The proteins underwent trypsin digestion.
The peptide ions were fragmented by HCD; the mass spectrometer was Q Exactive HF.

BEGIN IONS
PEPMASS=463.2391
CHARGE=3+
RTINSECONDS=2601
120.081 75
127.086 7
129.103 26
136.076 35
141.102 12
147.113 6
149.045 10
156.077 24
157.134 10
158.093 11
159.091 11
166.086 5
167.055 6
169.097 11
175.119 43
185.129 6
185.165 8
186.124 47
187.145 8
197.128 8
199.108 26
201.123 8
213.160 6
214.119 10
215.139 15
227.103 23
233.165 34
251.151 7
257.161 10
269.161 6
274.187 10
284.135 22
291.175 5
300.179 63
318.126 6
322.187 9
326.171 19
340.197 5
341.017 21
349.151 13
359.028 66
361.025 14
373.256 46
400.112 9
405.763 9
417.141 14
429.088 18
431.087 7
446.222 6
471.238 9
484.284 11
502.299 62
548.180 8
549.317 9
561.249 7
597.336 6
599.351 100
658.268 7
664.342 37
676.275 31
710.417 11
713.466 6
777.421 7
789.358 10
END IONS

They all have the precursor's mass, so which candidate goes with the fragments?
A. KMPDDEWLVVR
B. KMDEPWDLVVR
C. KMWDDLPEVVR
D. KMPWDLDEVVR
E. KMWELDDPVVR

C; KMWDDLPEVVR. Totals of matched b and y ions: 3 for A, 3 for B, 10 for C, 4 for D and 4 for E.

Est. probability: 99%
Fragment ions: 158.093 y1-NH3; 159.091 imm(W); 175.119 y1; 257.161 y2-NH3; 274.187 y2; 291.175 y5-H2O++; 300.179 y5++; 326.171 internal-DLP; 373.256 y3; 417.141 internal-WDD; 446.222 b3; 484.284 y4-H2O; 502.299 y4; 548.180 internal-MWDD; 561.249 b4; 599.351 y5; 658.268 b5-H2O; 676.275 b5; 789.358 b6